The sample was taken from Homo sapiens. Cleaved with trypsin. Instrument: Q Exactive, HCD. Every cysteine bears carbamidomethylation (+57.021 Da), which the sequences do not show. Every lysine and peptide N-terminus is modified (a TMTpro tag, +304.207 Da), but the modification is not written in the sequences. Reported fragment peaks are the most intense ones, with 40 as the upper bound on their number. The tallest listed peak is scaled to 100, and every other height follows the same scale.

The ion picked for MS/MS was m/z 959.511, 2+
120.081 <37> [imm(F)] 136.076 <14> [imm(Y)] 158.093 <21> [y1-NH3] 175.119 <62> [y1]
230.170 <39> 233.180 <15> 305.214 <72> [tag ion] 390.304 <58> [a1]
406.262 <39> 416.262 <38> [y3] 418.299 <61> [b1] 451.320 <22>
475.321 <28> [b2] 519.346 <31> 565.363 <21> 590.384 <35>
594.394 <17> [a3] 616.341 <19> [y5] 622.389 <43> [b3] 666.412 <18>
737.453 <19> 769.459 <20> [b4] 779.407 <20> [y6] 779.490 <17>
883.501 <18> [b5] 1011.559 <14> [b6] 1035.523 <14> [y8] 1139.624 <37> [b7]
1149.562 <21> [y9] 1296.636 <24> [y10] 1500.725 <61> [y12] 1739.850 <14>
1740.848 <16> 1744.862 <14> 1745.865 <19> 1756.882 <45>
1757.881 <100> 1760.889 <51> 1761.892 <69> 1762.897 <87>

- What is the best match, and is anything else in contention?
  IGFFNQQYAEQLR
P(correct): 99%
Probable second peptide in the scan: TLAFTSVDLTNK, charge 2, m/z 959.56; its peaks: y1 451.32, b2 519.35, y2 565.36, b3 590.38, y3 666.41, b4 737.45, y4 779.49